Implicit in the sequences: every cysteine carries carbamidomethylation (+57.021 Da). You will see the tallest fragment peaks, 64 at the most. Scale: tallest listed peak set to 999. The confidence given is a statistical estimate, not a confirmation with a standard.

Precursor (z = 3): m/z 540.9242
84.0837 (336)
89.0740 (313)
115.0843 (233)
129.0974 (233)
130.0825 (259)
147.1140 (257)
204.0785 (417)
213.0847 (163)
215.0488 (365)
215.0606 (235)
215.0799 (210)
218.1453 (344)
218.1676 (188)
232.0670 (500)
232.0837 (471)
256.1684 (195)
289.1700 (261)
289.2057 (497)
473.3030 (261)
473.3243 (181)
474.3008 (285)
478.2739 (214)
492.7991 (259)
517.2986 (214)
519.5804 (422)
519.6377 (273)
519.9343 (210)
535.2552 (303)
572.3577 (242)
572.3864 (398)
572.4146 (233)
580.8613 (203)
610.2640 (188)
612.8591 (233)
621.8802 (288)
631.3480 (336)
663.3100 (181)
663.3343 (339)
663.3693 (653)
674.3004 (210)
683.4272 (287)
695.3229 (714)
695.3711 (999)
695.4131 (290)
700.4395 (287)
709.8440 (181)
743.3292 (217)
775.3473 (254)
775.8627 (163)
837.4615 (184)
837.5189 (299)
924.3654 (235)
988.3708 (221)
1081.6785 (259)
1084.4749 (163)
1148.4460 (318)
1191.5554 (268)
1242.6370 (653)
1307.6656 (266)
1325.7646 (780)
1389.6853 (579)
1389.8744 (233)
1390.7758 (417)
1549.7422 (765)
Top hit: ACM[Oxidation]EEM[Oxidation]HQVAIAAK (99%)
Precursor mass error: +24.8 ppm | Matched intensity: 40% | Cleavages seen: 9 of 13 | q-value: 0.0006 | Precursor neutral mass: 1619.751 Da | Order taken from the database: E4-M6, A10-A12
What each peak is: imm. K-NH3 = 84.0837; y1-NH3 = 130.0825; y1 = 147.1140; a2 = 204.0785; y2 = 218.1453; b2 = 232.0670; int(AIA) = 256.1684; y5 = 473.3030; precursor-CH4SO³⁺ = 519.5804; precursor-NH3³⁺ = 535.2552; y6 = 572.3864; y12-CH4SO²⁺ = 663.3343; y7-NH3 = 683.4272; y12²⁺ = 695.3229; y7 = 700.4395; y13²⁺ = 775.3473; y8 = 837.5189; b9 = 1148.4460; y11 = 1242.6370; y12 = 1389.6853; y13 = 1549.7422

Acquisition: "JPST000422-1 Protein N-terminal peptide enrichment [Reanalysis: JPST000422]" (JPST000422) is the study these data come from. The sample: run type: fraction series; organism: Homo sapiens; strain: HEK293T; material: cells; extract: TrypN digest, SCX salt gradient fractionation; fraction: SCX fraction 29. Proteolysis was carried out with trypsin. The mass spectrometer was Orbitrap Fusion Lumos.